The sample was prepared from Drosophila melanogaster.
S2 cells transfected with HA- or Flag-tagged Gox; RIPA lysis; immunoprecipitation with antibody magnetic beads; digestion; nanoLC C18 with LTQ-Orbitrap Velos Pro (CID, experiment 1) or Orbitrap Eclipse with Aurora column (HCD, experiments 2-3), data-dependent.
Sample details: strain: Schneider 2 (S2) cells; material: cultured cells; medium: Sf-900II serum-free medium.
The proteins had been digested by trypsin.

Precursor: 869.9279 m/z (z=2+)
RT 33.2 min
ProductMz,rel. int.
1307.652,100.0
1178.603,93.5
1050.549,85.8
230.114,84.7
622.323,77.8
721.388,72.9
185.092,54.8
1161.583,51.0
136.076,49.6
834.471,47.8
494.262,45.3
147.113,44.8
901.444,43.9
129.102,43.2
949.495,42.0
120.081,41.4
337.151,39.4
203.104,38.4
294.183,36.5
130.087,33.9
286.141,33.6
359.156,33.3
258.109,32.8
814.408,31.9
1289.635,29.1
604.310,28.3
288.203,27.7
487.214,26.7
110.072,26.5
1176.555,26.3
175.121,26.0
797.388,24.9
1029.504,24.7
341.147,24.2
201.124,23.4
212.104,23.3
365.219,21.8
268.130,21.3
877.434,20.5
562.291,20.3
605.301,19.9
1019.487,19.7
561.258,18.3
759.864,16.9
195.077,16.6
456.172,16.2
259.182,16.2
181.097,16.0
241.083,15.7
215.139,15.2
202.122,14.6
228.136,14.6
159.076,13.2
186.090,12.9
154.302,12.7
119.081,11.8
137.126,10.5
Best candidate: TTTQEQTDIVQEAFK - 0.99
Theoretical neutral mass: 1737.8421 Da
Mass error: -0.5 ppm
Explained intensity: 69%
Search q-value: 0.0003
Organism: Drosophila melanogaster
Observed mass: 1737.841 Da
Residues whose order the peaks leave open: T3-Q4
Explained peaks:
* 120.081 = F immonium
* 129.102 = y1-H2O+
* 130.087 = y1-NH3+
* 147.113 = y1+
* 185.092 = b2-H2O+
* 203.104 = b2+
* 212.104 = int(TQ-H2O)
* 228.136 = int(VQ)
* 230.114 = int(TQ)
* 258.109 = int(QE)
* 286.141 = b3-H2O+
* 294.183 = y2+
* 341.147 = int(TQE-H2O)
* 359.156 = int(TQE)
* 365.219 = y3+
* 487.214 = int(TQEQ)
* 494.262 = y4+
* 561.258 = b5+
* 604.310 = y5-H2O+
* 605.301 = y5-NH3+
* 622.323 = y5+
* 721.388 = y6+
* 759.864 = y13-H2O++
* 834.471 = y7+
* 949.495 = y8+
* 1050.549 = y9+
* 1161.583 = y10-NH3+
* 1178.603 = y10+
* 1289.635 = y11-H2O+
* 1307.652 = y11+